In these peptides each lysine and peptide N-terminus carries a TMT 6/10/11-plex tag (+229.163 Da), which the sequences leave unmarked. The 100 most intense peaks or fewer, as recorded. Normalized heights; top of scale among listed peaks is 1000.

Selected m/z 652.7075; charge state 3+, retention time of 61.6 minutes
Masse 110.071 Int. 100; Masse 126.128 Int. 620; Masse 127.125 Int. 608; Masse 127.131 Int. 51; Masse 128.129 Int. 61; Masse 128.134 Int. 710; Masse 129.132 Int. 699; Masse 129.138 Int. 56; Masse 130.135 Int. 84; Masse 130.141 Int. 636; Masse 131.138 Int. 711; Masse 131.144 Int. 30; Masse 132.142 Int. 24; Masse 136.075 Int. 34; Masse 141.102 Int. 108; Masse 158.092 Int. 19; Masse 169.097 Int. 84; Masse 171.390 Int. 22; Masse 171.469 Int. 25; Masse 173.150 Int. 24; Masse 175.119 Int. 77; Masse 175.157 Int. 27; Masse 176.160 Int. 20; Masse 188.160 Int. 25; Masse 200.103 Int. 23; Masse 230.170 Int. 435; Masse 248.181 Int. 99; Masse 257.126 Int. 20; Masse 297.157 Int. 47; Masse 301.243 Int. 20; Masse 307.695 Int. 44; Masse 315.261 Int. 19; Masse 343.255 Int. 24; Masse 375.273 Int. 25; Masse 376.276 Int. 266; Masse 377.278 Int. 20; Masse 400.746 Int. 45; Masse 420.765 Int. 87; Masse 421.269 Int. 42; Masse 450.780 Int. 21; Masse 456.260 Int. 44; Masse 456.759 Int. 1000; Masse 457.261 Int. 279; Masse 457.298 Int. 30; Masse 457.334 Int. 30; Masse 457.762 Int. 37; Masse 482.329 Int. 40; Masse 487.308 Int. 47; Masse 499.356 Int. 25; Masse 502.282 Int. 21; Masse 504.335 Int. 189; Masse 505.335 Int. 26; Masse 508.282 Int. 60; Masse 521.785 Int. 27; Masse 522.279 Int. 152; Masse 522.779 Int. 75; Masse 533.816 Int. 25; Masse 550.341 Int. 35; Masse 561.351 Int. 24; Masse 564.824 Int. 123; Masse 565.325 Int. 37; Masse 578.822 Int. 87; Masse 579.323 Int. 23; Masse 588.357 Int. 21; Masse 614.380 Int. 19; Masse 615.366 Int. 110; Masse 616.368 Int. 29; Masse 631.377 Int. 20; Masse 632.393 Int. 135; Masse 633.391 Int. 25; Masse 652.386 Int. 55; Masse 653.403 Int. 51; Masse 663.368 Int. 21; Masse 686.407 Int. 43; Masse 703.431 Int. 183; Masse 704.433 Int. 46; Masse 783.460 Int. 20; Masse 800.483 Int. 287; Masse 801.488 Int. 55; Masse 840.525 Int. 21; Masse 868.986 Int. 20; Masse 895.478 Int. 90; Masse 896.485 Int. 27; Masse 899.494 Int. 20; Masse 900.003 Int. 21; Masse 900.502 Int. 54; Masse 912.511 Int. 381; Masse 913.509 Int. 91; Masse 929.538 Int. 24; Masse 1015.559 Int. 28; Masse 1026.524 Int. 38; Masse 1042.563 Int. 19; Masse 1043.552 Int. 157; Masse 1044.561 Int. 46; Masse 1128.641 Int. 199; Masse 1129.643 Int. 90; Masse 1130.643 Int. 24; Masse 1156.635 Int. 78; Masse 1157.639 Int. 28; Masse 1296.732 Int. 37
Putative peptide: LRPGGSDMLPAQQK 99%
Bond coverage: 9 of 13; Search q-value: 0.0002; Species: Homo sapiens
Matched peaks: tag reporter at 126.128 | tag reporter at 127.125 | tag reporter at 127.131 | tag reporter at 128.129 | tag reporter at 128.134 | tag reporter at 129.132 | tag reporter at 129.138 | tag reporter at 130.135 | tag reporter at 130.141 | tag reporter at 131.138 | tag reporter at 131.144 | tag reporter M+1 at 132.142 | internal PA-CO at 141.102 | internal PA at 169.097 | internal AQ at 200.103 | tag ion at 230.170 | internal QQ at 257.126 | internal PAQ at 297.157 | a1+ at 315.261 | b1+ at 343.255 | y1+ at 376.276 | y1+ M+1 at 377.278 | y5++ at 400.746 | b7++ at 456.759 | b7++ M+1 at 457.261 | b7++ M+2 at 457.762 | b2-NH3+ at 482.329 | y2-NH3+ at 487.308 | b2+ at 499.356 | y2+ at 504.335 | y2+ M+1 at 505.335 | b8++ at 522.279 | b8++ M+1 at 522.779 | b9++ at 578.822 | b9++ M+1 at 579.323 | y3-H2O+ at 614.380 | y3-NH3+ at 615.366 | y3-NH3+ M+1 at 616.368 | y3+ at 632.393 | y4-NH3+ at 686.407 | y4+ at 703.431 | y4+ M+1 at 704.433 | y5-NH3+ at 783.460 | y5+ at 800.483 | y5+ M+1 at 801.488 | b7-NH3+ at 895.478 | b7-NH3+ M+1 at 896.485 | b7+ at 912.511 | b7+ M+1 at 913.509 | a8+ at 1015.559 | b8-NH3+ at 1026.524 | b8+ at 1043.552 | b8+ M+1 at 1044.561 | a9+ at 1128.641 | a9+ M+1 at 1129.643 | a9+ M+2 at 1130.643 | b9+ at 1156.635 | b9+ M+1 at 1157.639

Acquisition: Material from Homo sapiens was analysed. The study asks how homozygous knockout of HBB in the human erythroid progenitor cell line HUDEP2 leads to up-regulation of HBG1/2 (fetal globin). Wild-type and HBB-knockout cells (three biological replicates each) were compared by ATAC-seq, RNA-seq, TMT-labelled proteomics and TiO2-enriched phosphoproteomics. Digestion enzyme: trypsin. Acquired on LTQ Orbitrap with HCD.